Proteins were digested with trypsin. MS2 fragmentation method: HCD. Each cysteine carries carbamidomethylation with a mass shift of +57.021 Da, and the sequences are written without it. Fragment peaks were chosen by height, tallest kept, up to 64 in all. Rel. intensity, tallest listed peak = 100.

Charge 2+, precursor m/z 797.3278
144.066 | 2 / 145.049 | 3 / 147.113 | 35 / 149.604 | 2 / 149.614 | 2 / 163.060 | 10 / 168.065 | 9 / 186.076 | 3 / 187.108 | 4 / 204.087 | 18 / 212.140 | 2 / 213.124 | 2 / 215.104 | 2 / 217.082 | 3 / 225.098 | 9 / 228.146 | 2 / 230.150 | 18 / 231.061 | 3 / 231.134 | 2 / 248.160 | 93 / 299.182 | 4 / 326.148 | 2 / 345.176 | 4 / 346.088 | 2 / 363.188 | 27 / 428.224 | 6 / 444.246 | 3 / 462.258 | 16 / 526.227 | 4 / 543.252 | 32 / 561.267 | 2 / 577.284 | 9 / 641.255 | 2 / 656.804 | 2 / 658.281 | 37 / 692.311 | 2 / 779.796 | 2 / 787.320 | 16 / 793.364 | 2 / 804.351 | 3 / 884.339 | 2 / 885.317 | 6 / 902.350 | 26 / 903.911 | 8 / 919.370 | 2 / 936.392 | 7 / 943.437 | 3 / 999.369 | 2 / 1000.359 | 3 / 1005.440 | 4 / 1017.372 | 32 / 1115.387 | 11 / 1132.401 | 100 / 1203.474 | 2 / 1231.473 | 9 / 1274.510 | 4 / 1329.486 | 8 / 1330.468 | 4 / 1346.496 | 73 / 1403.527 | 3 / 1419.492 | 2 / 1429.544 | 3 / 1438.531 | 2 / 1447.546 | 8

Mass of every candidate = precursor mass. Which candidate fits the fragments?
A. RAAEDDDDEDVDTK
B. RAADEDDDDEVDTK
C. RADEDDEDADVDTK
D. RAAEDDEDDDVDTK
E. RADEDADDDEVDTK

Choose D, RAAEDDEDDDVDTK. Count the b and y ions that match: 16 for A, 13 for B, 11 for C, 18 for D and 11 for E.

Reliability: very strong, 99%
Assignments:
147.113	y1
187.108	int(DV-CO)
215.104	int(DV)
217.082	int(DT)
228.146	b2
230.150	y2-H2O
231.061	int(DD)
231.134	y2-NH3
248.160	y2
299.182	b3
345.176	y3-H2O
346.088	int(DDD)
363.188	y3
428.224	b4
444.246	y4-H2O
462.258	y4
526.227	b5-NH3
543.252	b5
577.284	y5
641.255	b6-NH3
658.281	b6
692.311	y6
787.320	b7
884.339	b8-H2O
885.317	b8-NH3
902.350	b8
999.369	b9-H2O
1000.359	b9-NH3
1017.372	b9
1115.387	b10-NH3
1132.401	b10
1203.474	a11
1231.473	b11
1346.496	b12
1429.544	b13-H2O
1447.546	b13